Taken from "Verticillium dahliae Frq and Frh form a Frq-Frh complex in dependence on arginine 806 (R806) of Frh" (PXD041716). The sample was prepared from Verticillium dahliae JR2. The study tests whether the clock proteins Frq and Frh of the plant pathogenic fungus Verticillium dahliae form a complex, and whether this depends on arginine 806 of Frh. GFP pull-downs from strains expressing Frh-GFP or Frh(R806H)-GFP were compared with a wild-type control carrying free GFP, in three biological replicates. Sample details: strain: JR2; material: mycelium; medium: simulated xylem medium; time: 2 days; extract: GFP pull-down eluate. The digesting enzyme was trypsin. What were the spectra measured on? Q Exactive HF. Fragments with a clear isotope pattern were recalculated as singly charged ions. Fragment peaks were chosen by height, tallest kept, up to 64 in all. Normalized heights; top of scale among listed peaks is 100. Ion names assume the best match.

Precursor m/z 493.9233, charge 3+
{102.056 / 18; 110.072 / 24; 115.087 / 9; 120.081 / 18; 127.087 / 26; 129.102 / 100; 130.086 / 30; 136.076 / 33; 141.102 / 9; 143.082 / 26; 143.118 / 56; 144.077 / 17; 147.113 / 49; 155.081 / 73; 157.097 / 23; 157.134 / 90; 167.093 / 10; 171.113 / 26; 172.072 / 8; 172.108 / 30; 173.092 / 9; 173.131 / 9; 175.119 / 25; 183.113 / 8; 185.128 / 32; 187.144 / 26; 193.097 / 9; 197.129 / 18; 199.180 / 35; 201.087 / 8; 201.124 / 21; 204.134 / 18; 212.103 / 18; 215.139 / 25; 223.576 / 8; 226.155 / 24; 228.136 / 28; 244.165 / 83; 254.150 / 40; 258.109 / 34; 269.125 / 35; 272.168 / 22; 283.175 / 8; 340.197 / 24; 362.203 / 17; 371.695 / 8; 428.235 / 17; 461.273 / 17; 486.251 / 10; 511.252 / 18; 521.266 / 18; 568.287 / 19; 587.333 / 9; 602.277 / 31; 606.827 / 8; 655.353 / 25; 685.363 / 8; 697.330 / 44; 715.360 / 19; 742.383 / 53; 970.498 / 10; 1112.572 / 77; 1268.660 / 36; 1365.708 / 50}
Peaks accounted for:
  147.113 y1 +K
  362.203 y3 +NT
  461.273 y4 +V
  655.353 y5 +H(+57.02)
  742.383 y6 +S
  371.695 y6++
  428.235 y7++ +I
  970.498 y8 +D
  521.266 y9++ +A
  1112.572 y10 +A
  1268.660 y12 +GV
  1365.708 y13 +P
  212.103 b3 +GGP
  269.125 b4 +G
  129.102 y1-H2O
  130.086 y1-NH3
  173.092 y3-NH3++
  228.136 internal GVA
  254.150 internal PGV
  258.109 internal AAD
  511.252 internal PGVAAD
  110.072 Imm-H
Sequences that fit:
1) GGPGVAADISH(+57.02)VNTK, 90%
Elemental formula: C62H102N20O22
Monoisotopic mass: 1478.7478 Da
Precursor error: +0.2 ppm
Cleavages seen: 12 of 14
Protein's organism: Verticillium dahliae
Precursor neutral mass: 1478.748 Da
Stretches of unproven order: N13-T14